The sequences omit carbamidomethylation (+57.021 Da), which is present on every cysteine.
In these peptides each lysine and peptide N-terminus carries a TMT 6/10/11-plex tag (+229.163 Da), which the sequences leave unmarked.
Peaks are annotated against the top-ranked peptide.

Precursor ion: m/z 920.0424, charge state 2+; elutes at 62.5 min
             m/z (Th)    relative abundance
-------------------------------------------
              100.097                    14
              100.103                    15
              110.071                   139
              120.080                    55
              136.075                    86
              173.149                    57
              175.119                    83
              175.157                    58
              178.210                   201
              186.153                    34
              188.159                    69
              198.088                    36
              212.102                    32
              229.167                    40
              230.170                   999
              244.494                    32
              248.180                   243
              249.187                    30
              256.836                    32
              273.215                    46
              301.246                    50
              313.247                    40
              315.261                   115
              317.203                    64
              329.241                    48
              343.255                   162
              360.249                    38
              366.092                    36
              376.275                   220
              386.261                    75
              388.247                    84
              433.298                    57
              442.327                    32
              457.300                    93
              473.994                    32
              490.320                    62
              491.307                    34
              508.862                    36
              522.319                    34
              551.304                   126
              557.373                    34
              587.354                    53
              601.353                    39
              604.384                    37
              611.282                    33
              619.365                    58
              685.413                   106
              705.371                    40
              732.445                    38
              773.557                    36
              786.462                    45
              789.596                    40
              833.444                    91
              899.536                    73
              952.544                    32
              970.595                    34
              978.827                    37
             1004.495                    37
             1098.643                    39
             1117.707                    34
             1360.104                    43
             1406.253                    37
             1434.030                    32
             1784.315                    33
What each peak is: y(1) +K = 376.275, y(2) +D = 491.307, y(3) +L = 604.384, b(1) +L = 343.255, b(2) +N = 457.300, b(4) +LD = 685.413, b(5) +T = 786.462, b(6) +L = 899.536, b(7) +A = 970.595, b(8) +Q = 1098.643, y(3)-NH3 = 587.354, a(1) = 315.261, imm H = 110.071, whole tag = 230.170
Putative peptide: LNLDTLAQHLDK, almost certain, 99%
Mods: only the fixed ones | Calculated monoisotopic mass: 1838.0667 Da | Cleavages seen: 10 of 11 | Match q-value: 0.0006

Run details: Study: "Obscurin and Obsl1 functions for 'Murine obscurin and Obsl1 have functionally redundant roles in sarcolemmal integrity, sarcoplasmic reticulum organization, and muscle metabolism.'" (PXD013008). Derived from Mus musculus. Conditions of this sample: run type: fraction series; material: soleus muscle. Digestion of the proteins employed trypsin. Data were collected with HCD fragmentation on LTQ Orbitrap Elite.